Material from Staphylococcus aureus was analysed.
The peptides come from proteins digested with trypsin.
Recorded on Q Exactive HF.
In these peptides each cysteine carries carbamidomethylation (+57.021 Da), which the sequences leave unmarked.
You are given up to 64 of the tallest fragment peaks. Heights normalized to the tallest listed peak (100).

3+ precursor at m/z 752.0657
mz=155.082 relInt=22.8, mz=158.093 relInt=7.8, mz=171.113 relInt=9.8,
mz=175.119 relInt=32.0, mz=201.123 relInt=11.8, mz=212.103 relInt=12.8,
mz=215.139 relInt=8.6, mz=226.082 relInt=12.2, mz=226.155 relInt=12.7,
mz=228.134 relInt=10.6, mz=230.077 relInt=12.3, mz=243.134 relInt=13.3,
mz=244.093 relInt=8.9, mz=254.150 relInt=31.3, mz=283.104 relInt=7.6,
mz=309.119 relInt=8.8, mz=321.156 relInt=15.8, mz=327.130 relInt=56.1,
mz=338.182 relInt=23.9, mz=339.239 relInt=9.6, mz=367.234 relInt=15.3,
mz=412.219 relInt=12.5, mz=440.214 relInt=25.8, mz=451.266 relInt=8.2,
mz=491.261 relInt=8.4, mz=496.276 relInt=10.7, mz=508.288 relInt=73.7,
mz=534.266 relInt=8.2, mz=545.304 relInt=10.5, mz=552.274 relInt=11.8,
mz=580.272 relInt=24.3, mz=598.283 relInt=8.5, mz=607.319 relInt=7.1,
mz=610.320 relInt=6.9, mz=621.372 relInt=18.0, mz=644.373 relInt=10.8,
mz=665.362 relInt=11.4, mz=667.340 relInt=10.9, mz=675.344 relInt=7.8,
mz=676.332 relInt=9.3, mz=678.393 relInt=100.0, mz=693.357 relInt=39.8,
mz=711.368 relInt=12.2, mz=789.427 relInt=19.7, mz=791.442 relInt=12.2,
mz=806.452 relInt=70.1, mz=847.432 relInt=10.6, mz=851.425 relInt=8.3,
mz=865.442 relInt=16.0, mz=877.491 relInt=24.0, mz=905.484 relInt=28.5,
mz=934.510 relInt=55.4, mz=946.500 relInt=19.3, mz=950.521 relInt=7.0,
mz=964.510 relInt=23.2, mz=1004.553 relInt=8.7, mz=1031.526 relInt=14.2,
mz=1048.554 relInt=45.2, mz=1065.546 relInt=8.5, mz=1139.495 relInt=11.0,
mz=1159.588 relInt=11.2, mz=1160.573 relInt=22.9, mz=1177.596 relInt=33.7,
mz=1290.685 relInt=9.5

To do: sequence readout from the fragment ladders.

The precursor m/z of 752.0657 at charge 3+ translates to a neutral mass of 2253.175 Da.

y series, read from the C-terminus, starting from water plus a proton (19.018):
y1 175.119: +156.101 = R
y2 338.182: +163.063 = Y
y3 451.266: +113.084 = L/I
y4 508.288: +57.022 = G
y5 621.372: +113.084 = L/I
y6 678.393: +57.021 = G
y7 806.452: +128.059 = Q
y8 877.491: +71.039 = A
y9 934.510: +57.019 = G
y10 1048.554: +114.044 = N
y11 1177.596: +129.042 = E
y12 1290.685: +113.089 = L/I
From the last y ion up to MH+: 963.50 = residues left unassigned

b-ion series, N-terminus onward, starting at 1.007 (a proton):
b2 171.113: +170.106 = a mass that would fit A + V, or G + L/I
b(n) 598.283: +427.170 = residues left unassigned
b(n) 711.368: +113.085 = L/I
b(n) 865.442: +154.074 = a mass that would fit G + P
b(n) 964.510: +99.068 = V

Result: {170.106}{427.170}L{154.074}VLENGAQGLGLYR, incomplete where a mass is shown. Each L may be isoleucine.

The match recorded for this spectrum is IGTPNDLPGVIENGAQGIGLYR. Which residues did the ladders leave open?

Gap 170.106 -> IG (170.106)
Gap 427.170 -> TPND (427.170)
Gap 154.074 -> PG (154.074)
Peptide mass: 2253.175 Da (calculated).

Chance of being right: 99%
Peak annotations:
155.082	PG internal
158.093	y1-NH3
171.113	b2
175.119	y1
212.103	PN internal
215.139	IE-CO internal
226.082	EN-H2O internal
228.134	GIG internal
230.077	ND internal
243.134	IE internal
244.093	EN internal
254.150	b3-H2O
321.156	y2-NH3
327.130	PND internal
338.182	y2
367.234	LPGV internal
440.214	PNDL internal
451.266	y3
491.261	y4-NH3
496.276	PGVIE internal
508.288	y4
580.272	b6-H2O
598.283	b6
610.320	PGVIEN internal
621.372	y5
678.393	y6
693.357	b7-H2O
711.368	b7
789.427	y7-NH3
806.452	y7
847.432	b9-H2O
865.442	b9
877.491	y8
934.510	y9
946.500	b10-H2O
964.510	b10
1031.526	y10-NH3
1048.554	y10
1159.588	y11-H2O
1160.573	y11-NH3
1177.596	y11
1290.685	y12